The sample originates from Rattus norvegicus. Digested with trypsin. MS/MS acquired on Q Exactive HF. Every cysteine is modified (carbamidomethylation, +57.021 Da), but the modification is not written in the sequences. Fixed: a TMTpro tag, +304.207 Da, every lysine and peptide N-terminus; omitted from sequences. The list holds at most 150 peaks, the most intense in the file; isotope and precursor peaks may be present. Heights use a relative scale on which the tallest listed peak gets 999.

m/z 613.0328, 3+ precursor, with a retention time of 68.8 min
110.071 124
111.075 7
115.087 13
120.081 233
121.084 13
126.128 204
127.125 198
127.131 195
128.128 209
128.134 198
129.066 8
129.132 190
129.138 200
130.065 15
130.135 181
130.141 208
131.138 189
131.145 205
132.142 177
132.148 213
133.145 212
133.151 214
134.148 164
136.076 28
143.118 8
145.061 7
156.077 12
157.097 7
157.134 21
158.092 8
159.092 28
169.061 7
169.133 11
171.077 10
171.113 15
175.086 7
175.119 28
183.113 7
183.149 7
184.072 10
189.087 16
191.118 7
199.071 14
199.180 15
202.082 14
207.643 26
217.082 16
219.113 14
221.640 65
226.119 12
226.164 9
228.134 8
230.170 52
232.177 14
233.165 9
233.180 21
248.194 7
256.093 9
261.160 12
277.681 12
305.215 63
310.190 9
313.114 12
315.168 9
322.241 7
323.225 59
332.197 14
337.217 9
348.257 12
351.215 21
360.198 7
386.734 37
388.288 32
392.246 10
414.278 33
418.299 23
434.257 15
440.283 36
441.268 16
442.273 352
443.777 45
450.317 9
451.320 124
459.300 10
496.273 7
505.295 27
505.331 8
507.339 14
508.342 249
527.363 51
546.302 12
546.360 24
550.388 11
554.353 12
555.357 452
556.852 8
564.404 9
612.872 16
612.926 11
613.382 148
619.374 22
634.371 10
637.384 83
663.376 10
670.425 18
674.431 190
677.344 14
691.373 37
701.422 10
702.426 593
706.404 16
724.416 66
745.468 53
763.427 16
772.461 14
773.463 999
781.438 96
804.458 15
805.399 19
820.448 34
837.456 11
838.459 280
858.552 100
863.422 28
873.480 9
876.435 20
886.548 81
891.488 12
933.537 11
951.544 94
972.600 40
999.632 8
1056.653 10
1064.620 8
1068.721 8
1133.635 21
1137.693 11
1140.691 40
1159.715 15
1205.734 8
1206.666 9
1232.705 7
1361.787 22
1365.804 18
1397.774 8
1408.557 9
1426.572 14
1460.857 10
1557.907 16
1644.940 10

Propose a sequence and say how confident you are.
HLFAILGGSEGK
Reliability: near certain, 99%
Alternative assignments: none close

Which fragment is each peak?
451.32 → y1
226.16 → y1 2+
508.34 → y2
637.38 → y3
724.42 → y4
781.44 → y5
838.46 → y6
951.54 → y7
1064.62 → y8
442.27 → b1
221.64 → b1 2+
555.36 → b2
702.43 → b3
773.46 → b4
886.55 → b5
443.78 → b5 2+
999.63 → b6
1056.65 → b7
619.37 → y3-H2O
310.19 → y3-H2O 2+
706.40 → y4-H2O
763.43 → y5-H2O
820.45 → y6-H2O
933.54 → y7-H2O
414.28 → a1
527.36 → a2
674.43 → a3
745.47 → a4
858.55 → a5
143.12 → int LG-CO
145.06 → int GS
171.11 → int LG
184.07 → int GGS-H2O
189.09 → int SE-CO
191.12 → int FA-CO
199.07 → int SE-H2O
202.08 → int GGS
217.08 → int SE
219.11 → int FA
228.13 → int LGG
233.17 → int LF-CO
261.16 → int LF
315.17 → int LGGS
332.20 → int LFA
110.07 → H immonium
120.08 → F immonium
305.22 → tag ion
126.13 → reporter ion
127.13 → reporter ion
127.13 → reporter ion
128.13 → reporter ion
128.13 → reporter ion
129.13 → reporter ion
129.14 → reporter ion
130.14 → reporter ion
130.14 → reporter ion
131.14 → reporter ion
131.15 → reporter ion
132.14 → reporter ion
132.15 → reporter ion
133.15 → reporter ion
133.15 → reporter ion
134.15 → reporter ion
111.08 → H immonium isotope
121.08 → F immonium isotope

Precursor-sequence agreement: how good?
The calculated value is m/z 613.0324, and the resulting error is +0.6 ppm.